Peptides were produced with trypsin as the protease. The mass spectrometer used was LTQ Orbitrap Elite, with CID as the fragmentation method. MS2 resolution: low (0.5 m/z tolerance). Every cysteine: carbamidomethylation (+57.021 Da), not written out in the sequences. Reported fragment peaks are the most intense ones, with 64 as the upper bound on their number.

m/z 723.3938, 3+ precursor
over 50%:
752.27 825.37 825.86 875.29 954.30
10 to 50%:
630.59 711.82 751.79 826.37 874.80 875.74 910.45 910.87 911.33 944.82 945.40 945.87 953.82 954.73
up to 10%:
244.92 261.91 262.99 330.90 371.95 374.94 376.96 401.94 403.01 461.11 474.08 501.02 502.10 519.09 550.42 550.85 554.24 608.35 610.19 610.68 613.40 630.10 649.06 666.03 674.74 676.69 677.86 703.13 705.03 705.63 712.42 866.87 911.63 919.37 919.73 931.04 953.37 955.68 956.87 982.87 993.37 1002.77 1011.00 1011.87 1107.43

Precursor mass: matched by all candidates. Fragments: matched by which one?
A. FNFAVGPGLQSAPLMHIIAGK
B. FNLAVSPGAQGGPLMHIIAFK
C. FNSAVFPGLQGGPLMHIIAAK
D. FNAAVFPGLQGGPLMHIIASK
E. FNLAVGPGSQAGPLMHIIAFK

It's C: FNSAVFPGLQGGPLMHIIAAK. Matched b and y ions stand at 6 for A, 5 for B, 16 for C, 6 for D and 5 for E.

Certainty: 0.99
Assigned peaks: 261.91 b(2) | 630.59 y(19)-H2O+++ | 752.27 y(15)++ | 825.86 y(16)++ | 875.29 y(17)++ | 910.87 y(18)++ | 945.40 y(19)-H2O++ or y(19)-NH3++ | 954.30 y(19)++